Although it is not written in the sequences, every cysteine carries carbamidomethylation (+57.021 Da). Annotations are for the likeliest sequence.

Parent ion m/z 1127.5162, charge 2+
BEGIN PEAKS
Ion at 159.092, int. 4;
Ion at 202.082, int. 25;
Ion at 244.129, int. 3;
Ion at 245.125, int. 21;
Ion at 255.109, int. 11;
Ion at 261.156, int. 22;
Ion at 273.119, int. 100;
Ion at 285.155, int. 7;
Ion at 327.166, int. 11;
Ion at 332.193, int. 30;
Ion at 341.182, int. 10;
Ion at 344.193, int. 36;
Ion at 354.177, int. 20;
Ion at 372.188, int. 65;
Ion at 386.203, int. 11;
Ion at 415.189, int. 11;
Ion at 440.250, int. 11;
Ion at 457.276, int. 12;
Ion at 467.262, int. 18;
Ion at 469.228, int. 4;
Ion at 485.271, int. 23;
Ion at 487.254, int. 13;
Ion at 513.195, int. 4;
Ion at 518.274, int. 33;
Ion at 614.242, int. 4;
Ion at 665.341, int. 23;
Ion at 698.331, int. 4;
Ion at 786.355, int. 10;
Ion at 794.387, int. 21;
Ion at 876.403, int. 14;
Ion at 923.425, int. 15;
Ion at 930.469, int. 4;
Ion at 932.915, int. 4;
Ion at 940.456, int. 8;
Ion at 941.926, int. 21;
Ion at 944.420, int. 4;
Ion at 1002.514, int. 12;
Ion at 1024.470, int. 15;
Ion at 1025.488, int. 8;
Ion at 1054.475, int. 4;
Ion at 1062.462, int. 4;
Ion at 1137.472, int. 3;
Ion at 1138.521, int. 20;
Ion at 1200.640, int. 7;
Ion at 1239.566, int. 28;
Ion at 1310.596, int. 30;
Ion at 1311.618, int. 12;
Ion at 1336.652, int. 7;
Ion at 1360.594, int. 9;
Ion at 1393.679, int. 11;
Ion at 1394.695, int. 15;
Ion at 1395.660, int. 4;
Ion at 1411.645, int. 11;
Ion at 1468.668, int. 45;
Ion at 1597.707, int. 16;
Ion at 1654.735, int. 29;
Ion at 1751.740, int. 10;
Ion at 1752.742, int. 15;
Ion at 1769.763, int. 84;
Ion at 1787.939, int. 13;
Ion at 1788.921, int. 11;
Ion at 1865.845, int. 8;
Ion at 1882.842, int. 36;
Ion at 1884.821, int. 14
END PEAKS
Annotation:
- y2 +NK, 261.156
- y3 +A, 332.193
- y4 +W, 518.274
- y5 +F, 665.341
- y6 +E, 794.387
- y7 +E, 923.425
- y8 +T, 1024.470
- y9 +N, 1138.521
- y10 +T, 1239.566
- y11 +A, 1310.596
- y12 +T, 1411.645
- y13 +G, 1468.668
- y14 +E, 1597.707
- y15 +G, 1654.735
- y16 +N(+0.98), 1769.763
- y17 +L, 1882.842
- y17^2, 941.926
- b3 +SGG, 202.082
- b4 +A, 273.119
- b5 +V, 372.188
- b6 +L, 485.271
- b9 +N(+0.98)GE, 786.355
- y2-NH3, 244.129
- y16-H2O, 1751.740
- y16-NH3, 1752.742
- y17-H2O^2, 932.915
- b4-H2O, 255.109
- b5-H2O, 354.177
- b6-H2O, 467.262
- a4, 245.125
- a5, 344.193
- a6, 457.276
- int GGAV, 285.155
- imm(W), 159.092
Leading candidate: SGGAVLN(+0.98)GEGTATNTEEFWANK
Certainty: 99%
Runners-up: -
Theoretical neutral mass: 2253.0186 Da
Error: -0.3 ppm
Protein match: Dystonin (DST, Q03001)
Species: Homo sapiens
Precursor neutral mass: 2253.018 Da
Order not fixed by the main ion series: S1-G3, N21-K22

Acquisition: Origin (species): Homo sapiens. Experimental condition: run type: fraction series; strain: MHCC97H; material: cells; health: hepatocellular carcinoma; method: Q Exactive, data-dependent LC-MS/MS; fraction: fraction 22. Acquired with HCD fragmentation.